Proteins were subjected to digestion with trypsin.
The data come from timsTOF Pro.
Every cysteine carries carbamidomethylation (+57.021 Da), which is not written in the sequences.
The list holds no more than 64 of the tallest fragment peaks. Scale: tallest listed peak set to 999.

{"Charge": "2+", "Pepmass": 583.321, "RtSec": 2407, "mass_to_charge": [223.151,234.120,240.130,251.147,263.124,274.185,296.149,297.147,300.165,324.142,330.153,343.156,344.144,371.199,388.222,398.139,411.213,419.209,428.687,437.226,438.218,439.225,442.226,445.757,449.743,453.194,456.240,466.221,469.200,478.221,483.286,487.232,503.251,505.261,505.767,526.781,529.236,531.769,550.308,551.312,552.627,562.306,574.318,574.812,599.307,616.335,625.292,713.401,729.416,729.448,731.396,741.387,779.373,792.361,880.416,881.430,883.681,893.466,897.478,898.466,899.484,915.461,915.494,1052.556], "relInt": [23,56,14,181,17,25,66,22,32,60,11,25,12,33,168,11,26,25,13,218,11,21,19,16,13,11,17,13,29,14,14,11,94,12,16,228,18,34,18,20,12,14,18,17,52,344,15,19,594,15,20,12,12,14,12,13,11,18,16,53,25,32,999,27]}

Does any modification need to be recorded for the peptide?
No reportable modification.

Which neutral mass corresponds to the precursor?
The m/z less the proton mass (1.00728), all multiplied by 2, is 1164.627 Da.

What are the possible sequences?
LHWLLDNVR, 0.99

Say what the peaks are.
[(915.49, "y7"), (729.42, "y6"), (616.34, "y5"), (526.78, "y8(2+)"), (437.23, "b3"), (251.15, "b2"), (388.22, "y3"), (503.25, "y4"), (296.15, "int HW-CO"), (324.14, "int HW"), (898.47, "y7-NH3"), (599.31, "y5-NH3"), (371.20, "y3-NH3"), (300.17, "int WL"), (1052.56, "y8"), (274.19, "y2"), (419.21, "b3-H2O"), (343.16, "int LDN"), (223.15, "a2"), (442.23, "int LDNV"), (550.31, "b4"), (574.32, "p-H2O(2+)"), (456.24, "int LLDN"), (574.81, "p-NH3(2+)"), (897.48, "y7-H2O"), (449.74, "y7-NH3(2+)"), (438.22, "b7-NH3(2+)")]

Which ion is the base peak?
The peak at m/z 915.494 comes from y7, that is, the last 7 residues (WLLDNVR), charge 1+.

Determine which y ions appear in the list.
y2, y3, y4, y5, y6, y7 and y8.